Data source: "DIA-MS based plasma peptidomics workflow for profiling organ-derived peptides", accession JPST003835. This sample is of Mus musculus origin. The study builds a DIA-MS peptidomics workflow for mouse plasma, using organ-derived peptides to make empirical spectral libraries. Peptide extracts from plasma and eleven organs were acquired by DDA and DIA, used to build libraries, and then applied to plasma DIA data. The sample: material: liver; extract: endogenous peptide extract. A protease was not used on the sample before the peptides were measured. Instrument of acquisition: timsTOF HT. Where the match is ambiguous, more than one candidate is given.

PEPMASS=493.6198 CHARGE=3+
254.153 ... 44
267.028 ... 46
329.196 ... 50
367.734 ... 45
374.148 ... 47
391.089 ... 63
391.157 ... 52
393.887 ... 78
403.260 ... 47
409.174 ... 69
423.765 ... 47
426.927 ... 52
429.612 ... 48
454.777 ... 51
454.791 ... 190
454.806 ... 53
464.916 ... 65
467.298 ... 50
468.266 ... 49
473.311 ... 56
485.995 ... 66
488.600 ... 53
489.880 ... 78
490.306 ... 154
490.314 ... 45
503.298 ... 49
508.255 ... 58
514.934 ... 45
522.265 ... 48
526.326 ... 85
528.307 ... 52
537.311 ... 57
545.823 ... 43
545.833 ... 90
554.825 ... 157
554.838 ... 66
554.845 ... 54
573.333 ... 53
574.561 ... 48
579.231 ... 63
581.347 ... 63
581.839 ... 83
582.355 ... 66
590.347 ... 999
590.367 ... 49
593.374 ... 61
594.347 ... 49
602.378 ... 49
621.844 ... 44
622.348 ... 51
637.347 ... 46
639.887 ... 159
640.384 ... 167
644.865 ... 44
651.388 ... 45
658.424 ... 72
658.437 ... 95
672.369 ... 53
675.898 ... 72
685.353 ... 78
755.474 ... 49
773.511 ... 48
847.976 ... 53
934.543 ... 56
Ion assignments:
473.311 → y4
658.424 → y6 +GK
454.791 → y8^2 +HL
490.306 → y9^2 +A
554.825 → y10^2 +E
590.347 → y11^2 +A
639.887 → y12^2 +V
426.927 → y12^3
545.823 → y10-H2O^2
581.347 → y11-H2O^2
581.839 → y11-NH3^2
640.384 → y12^2+i
Ranked matches:
#1 EAVAEAHLGKLNVK: near certain, 99%
Molecular formula: C65H111N19O20
Calculated monoisotopic mass: 1477.8253 Da
Error: +8.3 ppm
Bonds covered: 7 of 13
Residues the ladder does not order: E1-A2, H7-L8, G9-K10, L11-K14